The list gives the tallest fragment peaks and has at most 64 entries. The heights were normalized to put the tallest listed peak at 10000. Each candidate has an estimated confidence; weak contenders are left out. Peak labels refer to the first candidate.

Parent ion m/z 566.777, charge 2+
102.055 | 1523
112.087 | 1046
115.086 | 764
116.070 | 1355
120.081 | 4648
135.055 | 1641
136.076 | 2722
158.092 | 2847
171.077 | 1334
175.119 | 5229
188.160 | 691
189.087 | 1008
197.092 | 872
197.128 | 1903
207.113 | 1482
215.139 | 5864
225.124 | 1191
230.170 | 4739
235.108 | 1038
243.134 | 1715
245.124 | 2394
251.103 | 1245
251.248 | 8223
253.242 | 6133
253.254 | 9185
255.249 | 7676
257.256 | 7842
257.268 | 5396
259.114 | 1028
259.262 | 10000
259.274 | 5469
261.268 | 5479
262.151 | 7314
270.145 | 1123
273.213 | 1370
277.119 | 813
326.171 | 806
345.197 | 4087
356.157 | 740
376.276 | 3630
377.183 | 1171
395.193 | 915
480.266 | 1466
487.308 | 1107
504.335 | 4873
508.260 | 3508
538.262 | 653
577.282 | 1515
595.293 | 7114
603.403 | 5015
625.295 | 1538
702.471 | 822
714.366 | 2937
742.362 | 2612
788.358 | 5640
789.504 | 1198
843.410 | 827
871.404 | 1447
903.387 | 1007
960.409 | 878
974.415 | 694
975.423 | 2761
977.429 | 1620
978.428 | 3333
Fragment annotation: Imm-E at 102.055, Imm-R-NH3 at 112.087, Imm-F at 120.081, Imm-Y at 136.076, y1-NH3+ at 158.092, y1+ at 175.119, cleaved tag at 230.170, y2-NH3+ at 245.124, y2+ at 262.151, b1+ at 345.197, a2+ at 480.266, b2+ at 508.260, y4+ at 538.262, b3-H2O+ at 577.282, b3+ at 595.293, y5+ at 625.295, a4+ at 714.366, b4+ at 742.362, y6+ at 788.358, a5+ at 843.410, b5+ at 871.404
Proposed peptides: {"[TMT6plex]-DYSFESR": "almost certain"}
Chemical formula: C47[13C]4H74N11[15N]O17
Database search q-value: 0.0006

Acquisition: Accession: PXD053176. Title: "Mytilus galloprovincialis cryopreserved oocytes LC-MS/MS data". Sample: Mytilus galloprovincialis. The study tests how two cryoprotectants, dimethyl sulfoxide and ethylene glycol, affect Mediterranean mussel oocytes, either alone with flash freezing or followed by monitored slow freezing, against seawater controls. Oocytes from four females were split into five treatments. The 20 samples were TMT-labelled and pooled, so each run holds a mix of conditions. Recorded for this sample: material: oocytes; multiplexed conditions: seawater control, DMSO 1.5 M, ethylene glycol 1.5 M, each cryoprotectant with flash freezing or monitored slow freezing; fraction: 2. Proteins were cut into peptides with trypsin. Run on LTQ Orbitrap Elite.